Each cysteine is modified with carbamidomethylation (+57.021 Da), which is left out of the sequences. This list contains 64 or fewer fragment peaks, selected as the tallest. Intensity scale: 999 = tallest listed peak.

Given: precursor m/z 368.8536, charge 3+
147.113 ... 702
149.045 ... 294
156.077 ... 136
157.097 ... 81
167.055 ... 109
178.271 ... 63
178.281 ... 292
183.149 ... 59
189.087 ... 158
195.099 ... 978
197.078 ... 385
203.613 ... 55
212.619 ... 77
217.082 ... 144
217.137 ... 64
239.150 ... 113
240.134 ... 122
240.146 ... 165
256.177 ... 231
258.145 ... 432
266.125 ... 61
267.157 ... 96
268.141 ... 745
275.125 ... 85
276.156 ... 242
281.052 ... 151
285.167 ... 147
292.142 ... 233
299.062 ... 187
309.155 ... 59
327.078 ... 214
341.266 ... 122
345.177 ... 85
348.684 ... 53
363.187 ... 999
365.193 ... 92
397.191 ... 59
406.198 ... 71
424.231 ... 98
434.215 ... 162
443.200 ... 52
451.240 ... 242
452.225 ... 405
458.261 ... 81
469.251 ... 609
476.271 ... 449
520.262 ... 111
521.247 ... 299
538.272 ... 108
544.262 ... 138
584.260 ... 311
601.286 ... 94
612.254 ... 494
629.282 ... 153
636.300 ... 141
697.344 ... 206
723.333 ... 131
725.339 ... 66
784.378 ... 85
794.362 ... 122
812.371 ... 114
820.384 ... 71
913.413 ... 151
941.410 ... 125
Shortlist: {"QRPSCLSEK": 0.99}
Mods: only the fixed ones; Chemical formula: C44H77N15O16S; Precursor mass error: -0.3 ppm; Explained intensity: 53%; Measured neutral mass: 1103.539 Da; Stretches of unproven order: Q1-R2
Ions assigned: y1 147.113; internal SE-CO 189.087; internal SE 217.082; y2-H2O 258.145; b2-H2O 267.157; b2-NH3 268.141; y2 276.156; b2 285.167; y3-H2O 345.177; y3 363.187; b3-NH3 365.193; b7-H2O++ 406.198; b4-H2O 451.240; b4-NH3 452.225; y4-H2O 458.261; b4 469.251; y4 476.271; a5 601.286; b5-NH3 612.254; b5 629.282; y5 636.300; y6 723.333; b6-NH3 725.339; b7-NH3 812.371; y7 820.384; b8-NH3 941.410

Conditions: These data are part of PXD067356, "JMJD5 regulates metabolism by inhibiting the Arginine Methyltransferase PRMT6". Species listed for the study: Homo sapiens and Mus musculus. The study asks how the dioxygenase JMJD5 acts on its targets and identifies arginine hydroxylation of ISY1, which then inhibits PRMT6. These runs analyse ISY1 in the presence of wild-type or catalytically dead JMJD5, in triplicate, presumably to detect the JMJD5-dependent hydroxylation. Experimental condition: genotype: JMJD5 catalytically dead mutant. Digested with trypsin. Instrument used: Orbitrap Fusion Lumos. Fragmentation used: HCD.